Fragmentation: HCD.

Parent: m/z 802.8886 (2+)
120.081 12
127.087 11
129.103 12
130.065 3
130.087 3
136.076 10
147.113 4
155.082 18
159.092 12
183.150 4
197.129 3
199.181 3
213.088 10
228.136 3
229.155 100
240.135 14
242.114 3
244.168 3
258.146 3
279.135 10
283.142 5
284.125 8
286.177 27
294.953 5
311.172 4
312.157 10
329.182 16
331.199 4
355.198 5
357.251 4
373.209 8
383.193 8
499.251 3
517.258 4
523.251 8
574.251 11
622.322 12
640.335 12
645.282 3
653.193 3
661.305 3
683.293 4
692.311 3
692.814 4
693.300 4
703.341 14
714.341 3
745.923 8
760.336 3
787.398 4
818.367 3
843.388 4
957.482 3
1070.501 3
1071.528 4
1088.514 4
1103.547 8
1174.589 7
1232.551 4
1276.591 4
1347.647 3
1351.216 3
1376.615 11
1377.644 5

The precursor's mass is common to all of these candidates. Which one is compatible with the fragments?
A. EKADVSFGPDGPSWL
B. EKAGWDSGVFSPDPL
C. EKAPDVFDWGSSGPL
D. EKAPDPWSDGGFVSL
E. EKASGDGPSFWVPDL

Answer: C
Matched b and y ions: 4 for A, 6 for B, 15 for C, 4 for D and 5 for E.

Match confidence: almost certain
Peak assignments: [(120.081, "immonium F"), (127.087, "int GP-CO"), (155.082, "int GP"), (159.092, "immonium W"), (213.088, "int PD"), (229.155, "y2"), (240.135, "b2-H2O"), (242.114, "int SGP"), (258.146, "b2"), (284.125, "int APD"), (286.177, "y3"), (311.172, "b3-H2O"), (312.157, "b3-NH3"), (329.182, "b3"), (355.198, "y4-H2O"), (373.209, "y4"), (383.193, "int APDV"), (499.251, "y6-H2O"), (517.258, "y6"), (523.251, "b5-H2O"), (574.251, "int PDVFD"), (622.322, "b6-H2O"), (640.335, "b6"), (703.341, "y7"), (760.336, "int PDVFDW"), (787.398, "b7"), (818.367, "y8"), (1070.501, "b9-H2O"), (1088.514, "b9"), (1232.551, "b11"), (1276.591, "y12"), (1347.647, "y13"), (1376.615, "b13")]